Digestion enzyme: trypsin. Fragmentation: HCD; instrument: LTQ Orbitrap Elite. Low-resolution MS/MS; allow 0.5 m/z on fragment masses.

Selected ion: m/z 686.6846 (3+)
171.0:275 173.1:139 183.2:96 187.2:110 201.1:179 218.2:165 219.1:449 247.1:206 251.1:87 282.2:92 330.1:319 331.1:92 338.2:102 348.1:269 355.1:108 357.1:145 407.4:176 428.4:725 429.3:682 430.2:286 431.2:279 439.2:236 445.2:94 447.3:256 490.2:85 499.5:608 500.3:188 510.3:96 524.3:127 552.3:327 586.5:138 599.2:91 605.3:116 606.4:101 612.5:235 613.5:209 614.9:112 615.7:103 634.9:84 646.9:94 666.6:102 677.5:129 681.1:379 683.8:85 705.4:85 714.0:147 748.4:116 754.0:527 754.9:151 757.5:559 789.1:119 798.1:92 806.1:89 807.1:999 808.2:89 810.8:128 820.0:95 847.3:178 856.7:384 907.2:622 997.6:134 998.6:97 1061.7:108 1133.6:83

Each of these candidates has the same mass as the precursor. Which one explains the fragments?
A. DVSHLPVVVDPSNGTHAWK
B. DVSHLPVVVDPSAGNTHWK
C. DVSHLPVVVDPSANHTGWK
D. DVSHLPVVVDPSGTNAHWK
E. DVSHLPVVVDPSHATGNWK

Answer: E (DVSHLPVVVDPSHATGNWK). Per candidate, the matched b and y ions number 12 for A, 12 for B, 12 for C, 12 for D and 15 for E.

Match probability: 99%
Annotated peaks:
m/z 187.2: a2
m/z 407.4: y7^2
m/z 439.2: b4
m/z 447.3: y3
m/z 499.5: y9^2
m/z 524.3: a5
m/z 552.3: b5
m/z 586.5: y16^3
m/z 605.3: y5
m/z 681.1: p-H2O^3
m/z 705.4: y13^2
m/z 748.4: b7
m/z 754.0: y14^2
m/z 810.8: y15^2
m/z 847.3: b8
m/z 997.6: y9
m/z 998.6: y9 iso1
m/z 1061.7: b10